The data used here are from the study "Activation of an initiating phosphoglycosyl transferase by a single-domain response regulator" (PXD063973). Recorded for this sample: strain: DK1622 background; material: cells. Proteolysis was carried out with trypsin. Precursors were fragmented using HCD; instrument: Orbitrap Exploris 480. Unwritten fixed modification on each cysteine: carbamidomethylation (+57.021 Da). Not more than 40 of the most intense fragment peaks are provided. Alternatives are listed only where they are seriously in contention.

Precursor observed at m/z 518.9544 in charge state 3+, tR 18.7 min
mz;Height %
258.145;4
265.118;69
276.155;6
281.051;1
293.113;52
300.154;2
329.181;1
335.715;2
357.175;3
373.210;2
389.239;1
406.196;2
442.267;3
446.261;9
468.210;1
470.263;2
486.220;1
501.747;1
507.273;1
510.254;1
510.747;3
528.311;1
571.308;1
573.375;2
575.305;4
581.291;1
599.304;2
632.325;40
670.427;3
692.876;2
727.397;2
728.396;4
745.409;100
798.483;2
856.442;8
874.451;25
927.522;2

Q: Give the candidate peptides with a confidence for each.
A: VADDVKEGAPSVLVR, probability 0.99

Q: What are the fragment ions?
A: 258.145: a3+ | 335.715: y6++ | 528.311: y10++ | 573.375: y5+ | 632.325: b13-H2O++ | 670.427: y6+ | 692.876: y13++ | 728.396: y14++ | 798.483: y8+ | 927.522: y9+
Likely interfering peptide: YELGEGIEK, charge 2, m/z 519.26; its peaks: 276.155: y2+ | 293.113: b2+ | 389.239: y3+ | 406.196: b3+ | 446.261: y4+ | 575.305: y5+ | 745.409: y7+ | 874.451: y8+